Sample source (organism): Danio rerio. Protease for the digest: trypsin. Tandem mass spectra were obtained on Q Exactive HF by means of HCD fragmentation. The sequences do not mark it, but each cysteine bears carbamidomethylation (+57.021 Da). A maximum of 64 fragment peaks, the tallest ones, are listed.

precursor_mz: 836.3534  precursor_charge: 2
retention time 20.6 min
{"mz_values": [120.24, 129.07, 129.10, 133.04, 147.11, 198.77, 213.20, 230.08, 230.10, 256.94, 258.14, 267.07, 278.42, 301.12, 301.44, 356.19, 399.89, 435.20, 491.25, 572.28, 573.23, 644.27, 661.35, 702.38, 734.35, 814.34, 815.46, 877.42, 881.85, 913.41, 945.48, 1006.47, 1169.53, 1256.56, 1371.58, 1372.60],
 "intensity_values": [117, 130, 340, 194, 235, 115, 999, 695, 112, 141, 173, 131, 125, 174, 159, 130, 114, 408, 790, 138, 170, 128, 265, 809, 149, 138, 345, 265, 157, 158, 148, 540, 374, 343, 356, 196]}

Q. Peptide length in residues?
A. 15 amino acid residues.

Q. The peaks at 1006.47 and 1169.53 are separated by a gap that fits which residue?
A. That is a gap of 163.06, so it matches tyrosine (Y) (residue mass 163.06).

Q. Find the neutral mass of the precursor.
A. 1670.692 Da, found by subtracting 1.00728 from the m/z and multiplying the difference by 2.

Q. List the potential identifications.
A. DNADSYEDTAVSEQK [99%]

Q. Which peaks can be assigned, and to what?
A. y(1)-H2O at 129.10, y(1) at 147.11, b(2) at 230.08, y(2)-NH3 at 258.14, b(3) at 301.12, y(4) at 491.25, y(6) at 661.35, y(8) at 877.42, y(9) at 1006.47, y(10) at 1169.53, y(11) at 1256.56, y(12) at 1371.58

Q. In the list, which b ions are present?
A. b2 and b3.

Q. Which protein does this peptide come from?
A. Lactase/phlorizin hydrolase isoform X1 (lct, A0A8M9QKD0), residues 1197 to 1211.

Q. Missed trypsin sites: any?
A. Missed cleavages: none.

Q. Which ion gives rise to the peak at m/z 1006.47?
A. Peak at m/z 1006.47, assigned y(9): the last 9 residues (EDTAVSEQK), charge 1+.